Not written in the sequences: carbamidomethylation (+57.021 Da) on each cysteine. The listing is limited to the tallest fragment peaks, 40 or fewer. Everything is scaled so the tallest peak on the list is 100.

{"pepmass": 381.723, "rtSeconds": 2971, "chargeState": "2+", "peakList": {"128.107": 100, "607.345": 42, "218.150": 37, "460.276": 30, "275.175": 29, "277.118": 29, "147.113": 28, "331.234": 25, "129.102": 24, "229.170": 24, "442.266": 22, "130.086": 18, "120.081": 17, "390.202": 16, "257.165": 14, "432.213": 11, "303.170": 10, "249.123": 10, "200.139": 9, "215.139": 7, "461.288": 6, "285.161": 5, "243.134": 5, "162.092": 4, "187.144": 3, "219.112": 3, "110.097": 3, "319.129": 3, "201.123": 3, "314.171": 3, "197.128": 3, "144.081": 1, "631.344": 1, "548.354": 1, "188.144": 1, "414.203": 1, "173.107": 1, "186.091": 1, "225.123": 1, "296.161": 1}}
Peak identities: 147.11 = y1 +K, 218.15 = y2 +A, 331.23 = y3 +L, 460.28 = y4 +E, 607.35 = y5 +F, 303.17 = b2 +[Acetyl]-LF, 432.21 = b3 +E, 129.10 = y1-H2O, 130.09 = y1-NH3, 200.14 = y2-H2O, 201.12 = y2-NH3, 442.27 = y4-H2O, 285.16 = b2-H2O, 414.20 = b3-H2O, 128.11 = a1, 275.18 = a2, 215.14 = int EL-CO, 225.12 = int EL-H2O, 243.13 = int EL, 249.12 = int FE-CO, 277.12 = int FE, 296.16 = int ELA-H2O, 314.17 = int ELA, 390.20 = int FEL, 120.08 = immonium F
Candidate: [Acetyl]-LFELAK
Confidence: 90%
Not ruled out: [Acetyl]-LFEIAK - 5%
Explained intensity: 87%
Neutral mass: 761.431 Da

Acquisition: The sample was sourced from Homo sapiens. The fragments were produced by HCD.